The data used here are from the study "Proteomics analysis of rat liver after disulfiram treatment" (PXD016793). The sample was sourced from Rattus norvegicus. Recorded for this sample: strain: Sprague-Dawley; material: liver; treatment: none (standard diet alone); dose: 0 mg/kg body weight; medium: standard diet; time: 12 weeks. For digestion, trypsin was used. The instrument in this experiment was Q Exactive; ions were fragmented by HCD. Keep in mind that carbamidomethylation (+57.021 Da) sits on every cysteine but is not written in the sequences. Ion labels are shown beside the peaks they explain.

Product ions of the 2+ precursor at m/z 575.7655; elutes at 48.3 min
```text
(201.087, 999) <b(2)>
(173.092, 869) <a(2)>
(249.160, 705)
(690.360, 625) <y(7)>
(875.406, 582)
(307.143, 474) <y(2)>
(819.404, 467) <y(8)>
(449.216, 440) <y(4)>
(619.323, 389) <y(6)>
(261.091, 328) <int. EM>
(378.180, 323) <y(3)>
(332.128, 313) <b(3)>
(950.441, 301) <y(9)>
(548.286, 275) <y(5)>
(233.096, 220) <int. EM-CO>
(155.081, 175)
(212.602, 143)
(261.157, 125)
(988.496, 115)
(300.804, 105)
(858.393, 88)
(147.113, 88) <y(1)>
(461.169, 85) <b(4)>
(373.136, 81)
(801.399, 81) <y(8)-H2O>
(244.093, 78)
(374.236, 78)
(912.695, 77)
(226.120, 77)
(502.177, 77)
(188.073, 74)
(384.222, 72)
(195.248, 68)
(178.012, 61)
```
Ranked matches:
  AEMEAAVAACK - 0.99
Mods: only the fixed ones
Calculated monoisotopic mass: 1149.5158 Da
Precursor error: +0.5 ppm
Explained intensity: 69%
Bonds covered: 9 of 10
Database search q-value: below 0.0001
From protein: Methylmalonate-semialdehyde/malonate-semialdehyde dehydrogenase [acylating], mitochondrial (Aldh6a1, Q02253)